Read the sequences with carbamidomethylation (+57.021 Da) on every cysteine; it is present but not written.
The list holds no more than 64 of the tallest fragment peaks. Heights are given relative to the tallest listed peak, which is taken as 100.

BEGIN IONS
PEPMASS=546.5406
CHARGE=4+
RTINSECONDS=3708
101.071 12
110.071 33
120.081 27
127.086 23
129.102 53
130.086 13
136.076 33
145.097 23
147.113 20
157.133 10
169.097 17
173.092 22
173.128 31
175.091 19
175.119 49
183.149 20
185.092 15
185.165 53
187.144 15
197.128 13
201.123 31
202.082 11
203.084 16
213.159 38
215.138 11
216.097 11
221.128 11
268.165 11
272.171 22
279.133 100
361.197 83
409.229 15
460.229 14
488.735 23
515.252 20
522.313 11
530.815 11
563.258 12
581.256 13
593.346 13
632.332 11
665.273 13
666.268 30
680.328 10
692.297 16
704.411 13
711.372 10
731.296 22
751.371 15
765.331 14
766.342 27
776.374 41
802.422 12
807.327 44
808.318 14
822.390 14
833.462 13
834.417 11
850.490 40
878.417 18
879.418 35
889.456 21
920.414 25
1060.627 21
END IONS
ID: LSNTFQAHSHPISGLALHPR [fairly high, 90%]
Backbone bonds with an ion: 8 of 19
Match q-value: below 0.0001
Precursor neutral mass: 2182.133 Da
Annotated peaks:
imm. Q	101.07
imm. H	110.07
imm. F	120.08
a2	173.13
y1	175.12
b2	201.12
y2	272.17
y3	409.23
y4	522.31
y10 2+	530.82
y5	593.35
y15-NH3 2+	802.42
y8-NH3	833.46
y8	850.49
y10	1060.63

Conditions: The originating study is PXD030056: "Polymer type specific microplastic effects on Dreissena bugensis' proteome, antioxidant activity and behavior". Sample from Dreissena rostriformis bugensis. Proteolysis was carried out with trypsin. Mass spectrometer used: Q Exactive HF-X.